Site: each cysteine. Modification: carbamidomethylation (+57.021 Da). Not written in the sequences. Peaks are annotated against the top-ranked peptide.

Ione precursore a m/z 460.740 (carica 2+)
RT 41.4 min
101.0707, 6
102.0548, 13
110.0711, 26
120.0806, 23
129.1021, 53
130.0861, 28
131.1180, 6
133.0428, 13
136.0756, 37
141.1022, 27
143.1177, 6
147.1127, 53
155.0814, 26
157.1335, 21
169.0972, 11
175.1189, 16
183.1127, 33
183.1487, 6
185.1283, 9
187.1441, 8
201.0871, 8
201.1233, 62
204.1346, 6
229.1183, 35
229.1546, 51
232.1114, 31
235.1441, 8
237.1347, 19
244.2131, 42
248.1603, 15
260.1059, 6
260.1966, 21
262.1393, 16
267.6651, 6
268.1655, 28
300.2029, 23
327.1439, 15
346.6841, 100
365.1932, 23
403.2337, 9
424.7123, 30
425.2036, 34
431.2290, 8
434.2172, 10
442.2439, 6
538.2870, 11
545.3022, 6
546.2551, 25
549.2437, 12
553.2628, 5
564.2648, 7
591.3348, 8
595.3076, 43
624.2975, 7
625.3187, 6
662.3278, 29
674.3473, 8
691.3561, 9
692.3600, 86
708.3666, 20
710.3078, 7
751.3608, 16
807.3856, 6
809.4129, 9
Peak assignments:
| m/z | ion |
|---|---|
| 147.11 | y1 +K |
| 262.14 | y2 +D |
| 425.20 | y3 +Y |
| 538.29 | y4 +I |
| 595.31 | y5 +G |
| 692.36 | y6 +P |
| 346.68 | y6^2 |
| 807.39 | y7 +D |
| 229.12 | b2 +LD |
| 129.10 | y1-H2O |
| 130.09 | y1-NH3 |
| 674.35 | y6-H2O |
| 201.12 | a2 |
| 268.17 | internal PGI |
| 431.23 | internal PGIY |
| 546.26 | internal PGIYD |
| 136.08 | imm Y |
Peptide call: LDPGIYDK - 99%
Mods: none
Monoisotopic mass: 919.4651 Da
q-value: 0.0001
From protein: RuvB-like helicase (EHI_040360, C4M2G5)
Position in protein: 172-179
Species: Entamoeba histolytica
Measured neutral mass: 919.465 Da

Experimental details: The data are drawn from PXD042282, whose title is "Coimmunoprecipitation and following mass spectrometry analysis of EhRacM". Species of origin: Entamoeba histolytica HM-1:IMSS. The study asks which proteins bind the Rho small GTPase EhRacM, a negative regulator of macropinocytosis in Entamoeba histolytica. HA-tagged EhRacM and an empty HA vector (mock) were expressed in trophozoites, crosslinked, and immunoprecipitated with anti-HA. Three independent co-IP pairs were analysed by shotgun proteomics. Sample conditions: strain: HM-1:IMSS; material: trophozoites; genotype: HA-EhRacM overexpression; treatment: DSP crosslinking; medium: BIS medium; extract: anti-HA co-immunoprecipitation eluate. The digest was prepared with trypsin. Mass spectrometer: Orbitrap Fusion Lumos.